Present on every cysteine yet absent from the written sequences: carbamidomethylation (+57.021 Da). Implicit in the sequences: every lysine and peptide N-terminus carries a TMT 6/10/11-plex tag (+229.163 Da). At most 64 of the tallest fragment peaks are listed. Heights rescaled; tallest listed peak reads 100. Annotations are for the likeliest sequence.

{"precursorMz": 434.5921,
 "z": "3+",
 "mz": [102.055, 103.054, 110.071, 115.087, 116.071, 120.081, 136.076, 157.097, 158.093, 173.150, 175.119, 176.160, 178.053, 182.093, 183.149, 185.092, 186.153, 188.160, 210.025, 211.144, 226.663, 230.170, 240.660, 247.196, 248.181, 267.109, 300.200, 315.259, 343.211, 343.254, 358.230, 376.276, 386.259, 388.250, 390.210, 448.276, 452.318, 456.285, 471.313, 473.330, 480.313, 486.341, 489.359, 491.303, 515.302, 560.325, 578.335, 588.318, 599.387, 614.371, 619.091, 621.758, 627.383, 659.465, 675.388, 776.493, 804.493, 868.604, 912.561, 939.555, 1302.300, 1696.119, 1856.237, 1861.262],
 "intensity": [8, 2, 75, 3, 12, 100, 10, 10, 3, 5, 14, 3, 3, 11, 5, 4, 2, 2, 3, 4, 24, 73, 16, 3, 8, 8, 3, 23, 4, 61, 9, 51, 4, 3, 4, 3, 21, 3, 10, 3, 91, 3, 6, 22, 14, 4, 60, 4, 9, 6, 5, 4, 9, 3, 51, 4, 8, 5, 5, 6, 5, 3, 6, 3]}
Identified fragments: y1 376.276, y2 491.303, y3 578.335, y4 675.388, b1 343.254, b2 480.313, b2 2+ 240.660, b3 627.383, y3-H2O 560.325, a1 315.259, a2 452.318, a3 599.387, int PS-CO 157.097, int PS 185.092, immonium H 110.071, immonium F 120.081, whole tag 230.170
Suggested sequence: IHFPSDK, probability 99%
PTMs: only the fixed ones
Chemical formula: C55[13C]8H98N12[15N]2O15
Calculated mass: 1300.7545 Da
Share of listed intensity explained: 71%
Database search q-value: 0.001
Source protein: Kunitz-type protease inhibitor 1 (SPINT1, O43278)
Organism: Homo sapiens
Precursor neutral mass: 1300.754 Da

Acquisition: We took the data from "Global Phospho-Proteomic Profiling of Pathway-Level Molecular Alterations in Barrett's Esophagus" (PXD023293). Organism(s): Homo sapiens. The sample: material: esophageal biopsy; multiplexed: Barrett's esophagus, paired adjacent normal and non-Barrett's control biopsies. enzyme=trypsin. Which instrument? Q Exactive HF-X. Multiply charged fragments may be listed at their singly charged m/z, since the data were charge-deconvoluted.